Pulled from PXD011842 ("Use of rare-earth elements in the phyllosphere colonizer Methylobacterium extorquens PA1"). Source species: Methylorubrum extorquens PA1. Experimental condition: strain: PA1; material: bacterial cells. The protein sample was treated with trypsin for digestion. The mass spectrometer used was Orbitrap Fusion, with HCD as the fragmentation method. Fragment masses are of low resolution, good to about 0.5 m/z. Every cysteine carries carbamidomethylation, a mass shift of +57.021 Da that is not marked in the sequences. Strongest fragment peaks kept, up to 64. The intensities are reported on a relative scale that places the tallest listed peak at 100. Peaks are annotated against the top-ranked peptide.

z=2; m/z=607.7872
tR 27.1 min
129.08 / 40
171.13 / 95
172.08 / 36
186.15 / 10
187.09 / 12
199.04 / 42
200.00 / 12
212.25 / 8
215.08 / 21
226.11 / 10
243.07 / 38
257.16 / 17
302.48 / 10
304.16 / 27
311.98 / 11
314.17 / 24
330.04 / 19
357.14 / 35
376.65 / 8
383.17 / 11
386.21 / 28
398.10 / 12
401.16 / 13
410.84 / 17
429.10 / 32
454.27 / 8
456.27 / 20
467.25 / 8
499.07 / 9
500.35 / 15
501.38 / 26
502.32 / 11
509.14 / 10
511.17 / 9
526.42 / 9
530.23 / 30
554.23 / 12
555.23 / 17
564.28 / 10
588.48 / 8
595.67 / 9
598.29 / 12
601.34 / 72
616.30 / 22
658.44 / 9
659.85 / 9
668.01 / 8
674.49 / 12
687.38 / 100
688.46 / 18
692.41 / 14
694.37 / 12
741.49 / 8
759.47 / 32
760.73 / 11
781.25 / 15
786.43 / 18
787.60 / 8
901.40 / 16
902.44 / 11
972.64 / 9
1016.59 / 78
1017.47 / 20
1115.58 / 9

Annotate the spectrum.
386.21  y4
501.38  y5 +D
616.30  y6 +D
687.38  y7 +A
786.43  y8 +V
901.40  y9 +D
1016.59  y10 +D
1115.58  y11 +V
199.04  b2 +VV
314.17  b3 +D
429.10  b4 +D
171.13  a2
401.16  a4
500.35  a5
502.32  y5 M+1
688.46  y7 M+1
787.60  y8 M+1
902.44  y9 M+1
1017.47  y10 M+1

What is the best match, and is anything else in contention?
1) VVDDVADDGGPR (confidence 99%)

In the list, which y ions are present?
y4, y5, y6, y7, y8, y9, y10 and y11.

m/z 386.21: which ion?
The m/z 386.21 peak is y4, meaning the last 4 residues (GGPR), charge 1+.